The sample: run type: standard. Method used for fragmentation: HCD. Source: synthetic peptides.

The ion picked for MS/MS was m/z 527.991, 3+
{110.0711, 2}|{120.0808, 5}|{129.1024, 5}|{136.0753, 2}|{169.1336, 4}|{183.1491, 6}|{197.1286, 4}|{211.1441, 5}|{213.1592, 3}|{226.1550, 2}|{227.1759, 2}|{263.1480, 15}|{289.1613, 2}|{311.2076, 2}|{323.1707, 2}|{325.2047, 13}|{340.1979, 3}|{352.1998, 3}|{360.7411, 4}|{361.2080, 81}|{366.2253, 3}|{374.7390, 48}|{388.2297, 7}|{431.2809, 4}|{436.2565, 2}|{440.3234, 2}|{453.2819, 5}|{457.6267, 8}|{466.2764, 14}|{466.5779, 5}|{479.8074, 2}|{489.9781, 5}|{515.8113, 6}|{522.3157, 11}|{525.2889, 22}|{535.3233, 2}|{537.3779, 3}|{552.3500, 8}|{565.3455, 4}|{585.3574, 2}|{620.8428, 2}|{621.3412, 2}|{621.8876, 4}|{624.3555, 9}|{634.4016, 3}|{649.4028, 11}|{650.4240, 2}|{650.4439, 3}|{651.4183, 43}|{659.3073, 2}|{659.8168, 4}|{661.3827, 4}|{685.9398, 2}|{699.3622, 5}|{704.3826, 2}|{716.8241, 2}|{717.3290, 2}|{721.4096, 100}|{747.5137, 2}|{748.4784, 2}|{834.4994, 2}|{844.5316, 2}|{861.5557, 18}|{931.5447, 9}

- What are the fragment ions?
  - y6, 721.4096
- y6++, 361.2080
- b7++, 374.7390
- b6, 651.4183
- y4, 525.2889
- b8, 861.5557
- y4++, 263.1480
- y8++, 466.2764
- parent-NH3+++, 522.3157
- y5, 624.3555
- y8, 931.5447
- y12+++, 457.6267
- b5, 552.3500
- y3, 388.2297
- internal-PI-CO, 183.1491
- y9++, 515.8113
- b4, 453.2819
- internal-PI, 211.1441
- y13+++, 489.9781
- y11++, 621.8876
- internal-VP-CO, 169.1336
- internal-VP, 197.1286
- b8++, 431.2809
- y10++, 565.3455
- b3, 340.1979
- internal-PKIVV, 537.3779
- internal-IV, 213.1592
- b7-NH3++, 366.2253
- y7, 834.4994
- Imm-H, 110.0711
- y12++, 685.9398
- internal-PK, 226.1550
- b9++, 479.8074
- b7, 748.4784
- y2, 289.1613
- internal-KIVV, 440.3234
- b8-NH3, 844.5316
- b4-NH3, 436.2565
- b3-NH3, 323.1707
- b5-NH3, 535.3233
- y6-NH3, 704.3826

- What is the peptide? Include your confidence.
  NPKIVVPIPVHVNR, almost certain, 99%